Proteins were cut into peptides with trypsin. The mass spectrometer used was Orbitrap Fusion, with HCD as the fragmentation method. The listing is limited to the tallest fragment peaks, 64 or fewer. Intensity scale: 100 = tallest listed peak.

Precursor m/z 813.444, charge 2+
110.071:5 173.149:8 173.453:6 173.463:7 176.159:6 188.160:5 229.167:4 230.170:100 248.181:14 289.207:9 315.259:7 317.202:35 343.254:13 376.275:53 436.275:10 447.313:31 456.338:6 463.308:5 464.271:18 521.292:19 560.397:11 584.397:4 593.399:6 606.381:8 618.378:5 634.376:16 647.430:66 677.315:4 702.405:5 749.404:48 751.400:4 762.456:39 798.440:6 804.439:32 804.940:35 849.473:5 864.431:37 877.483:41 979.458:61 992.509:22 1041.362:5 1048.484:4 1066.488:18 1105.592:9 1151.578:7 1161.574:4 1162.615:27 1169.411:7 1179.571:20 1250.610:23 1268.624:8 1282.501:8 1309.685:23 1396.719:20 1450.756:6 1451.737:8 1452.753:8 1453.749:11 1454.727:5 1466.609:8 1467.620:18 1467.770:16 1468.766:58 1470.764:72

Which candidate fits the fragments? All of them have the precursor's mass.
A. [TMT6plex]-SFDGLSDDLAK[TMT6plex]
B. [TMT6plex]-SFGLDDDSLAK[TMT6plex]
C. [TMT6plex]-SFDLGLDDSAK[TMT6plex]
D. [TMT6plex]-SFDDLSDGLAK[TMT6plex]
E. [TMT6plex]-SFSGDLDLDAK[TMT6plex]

B, namely [TMT6plex]-SFGLDDDSLAK[TMT6plex]. The b and y ion matches total 12 for A, 20 for B, 10 for C, 10 for D and 8 for E.

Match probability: 0.99
Labelled peaks:
| m/z | ion |
|---|---|
| 230.170 | intact tag |
| 289.207 | a1 |
| 317.202 | b1 |
| 376.275 | y1 |
| 436.275 | a2 |
| 447.313 | y2 |
| 464.271 | b2 |
| 521.292 | b3 |
| 560.397 | y3 |
| 606.381 | a4 |
| 634.376 | b4 |
| 647.430 | y4 |
| 749.404 | b5 |
| 762.456 | y5 |
| 804.439 | p-H2O++ |
| 804.940 | p-H2O++ 13C |
| 864.431 | b6 |
| 877.483 | y6 |
| 979.458 | b7 |
| 992.509 | y7 |
| 1048.484 | b8-H2O |
| 1066.488 | b8 |
| 1105.592 | y8 |
| 1151.578 | a9 |
| 1162.615 | y9 |
| 1179.571 | b9 |
| 1250.610 | b10 |
| 1309.685 | y10 |